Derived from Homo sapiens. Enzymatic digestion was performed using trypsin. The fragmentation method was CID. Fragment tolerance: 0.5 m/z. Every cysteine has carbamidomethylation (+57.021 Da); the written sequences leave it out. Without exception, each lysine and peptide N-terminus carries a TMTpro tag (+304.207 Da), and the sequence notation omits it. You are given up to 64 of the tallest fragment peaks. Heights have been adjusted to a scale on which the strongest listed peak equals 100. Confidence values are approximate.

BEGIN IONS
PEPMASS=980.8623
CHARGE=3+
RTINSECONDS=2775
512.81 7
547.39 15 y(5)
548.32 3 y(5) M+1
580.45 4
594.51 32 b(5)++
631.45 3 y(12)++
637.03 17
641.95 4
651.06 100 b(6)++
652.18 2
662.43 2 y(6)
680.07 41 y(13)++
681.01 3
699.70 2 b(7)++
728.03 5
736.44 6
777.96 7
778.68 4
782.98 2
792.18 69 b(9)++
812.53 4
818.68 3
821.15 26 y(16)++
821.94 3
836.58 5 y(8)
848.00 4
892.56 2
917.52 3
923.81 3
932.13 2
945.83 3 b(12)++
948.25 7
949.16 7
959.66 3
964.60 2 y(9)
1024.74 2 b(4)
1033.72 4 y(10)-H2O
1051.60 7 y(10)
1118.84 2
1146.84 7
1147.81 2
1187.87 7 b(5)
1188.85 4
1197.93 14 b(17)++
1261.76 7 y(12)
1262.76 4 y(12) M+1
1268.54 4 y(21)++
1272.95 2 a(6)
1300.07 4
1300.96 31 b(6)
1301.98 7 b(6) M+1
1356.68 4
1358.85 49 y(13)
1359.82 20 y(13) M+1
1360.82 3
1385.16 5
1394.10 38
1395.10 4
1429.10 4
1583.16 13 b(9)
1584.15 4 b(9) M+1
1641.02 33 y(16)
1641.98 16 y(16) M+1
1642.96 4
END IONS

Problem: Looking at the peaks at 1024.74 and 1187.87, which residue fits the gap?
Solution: The spacing of 163.13 matches tyrosine (Y), whose residue mass is 163.06.

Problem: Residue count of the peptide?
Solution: Peptide length = 22 residues.

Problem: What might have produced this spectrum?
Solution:
1) TGKEYIPGQPPLSQSSDSSPTR, probability 0.99